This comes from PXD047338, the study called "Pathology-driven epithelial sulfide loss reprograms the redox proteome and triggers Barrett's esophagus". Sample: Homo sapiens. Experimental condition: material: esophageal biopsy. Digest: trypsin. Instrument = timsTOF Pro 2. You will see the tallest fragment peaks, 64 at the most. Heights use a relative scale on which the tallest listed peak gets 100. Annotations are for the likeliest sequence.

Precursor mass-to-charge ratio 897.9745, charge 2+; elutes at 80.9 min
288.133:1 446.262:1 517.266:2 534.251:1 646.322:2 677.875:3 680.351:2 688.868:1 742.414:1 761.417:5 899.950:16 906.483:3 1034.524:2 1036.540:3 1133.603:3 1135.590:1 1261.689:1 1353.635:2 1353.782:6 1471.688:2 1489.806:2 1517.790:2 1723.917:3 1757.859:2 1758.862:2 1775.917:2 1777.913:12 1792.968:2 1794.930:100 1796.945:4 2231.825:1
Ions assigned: 517.27 = y4+, 646.32 = y5+ +E, 906.48 = y7+ +FL, 1034.52 = y8+ +Q, 1133.60 = y9+ +V, 1261.69 = y10+ +K, 688.87 = y11++ +D, 1489.81 = y12+ +I, 1723.92 = y14+ +SF, 534.25 = b5+, 761.42 = b7+ +KV, 1036.54 = b9+ +QF, 680.35 = y11-NH3++, 288.13 = b3-H2O+, 1517.79 = b13-NH3+, 1794.93 = parent+
Interpretation: ASFIDKVQFLEQQNK, probability 0.99
Elemental formula: C81H127N21O25
Calculated mass: 1793.9312 Da
Precursor error: +1.8 ppm
Bond coverage: 10 of 14
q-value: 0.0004
Protein match: Keratin, type II cytoskeletal 4 (KRT4, P19013)
Location: 149-163
Observed mass: 1793.934 Da
Peptide ends: one end was not made by the enzyme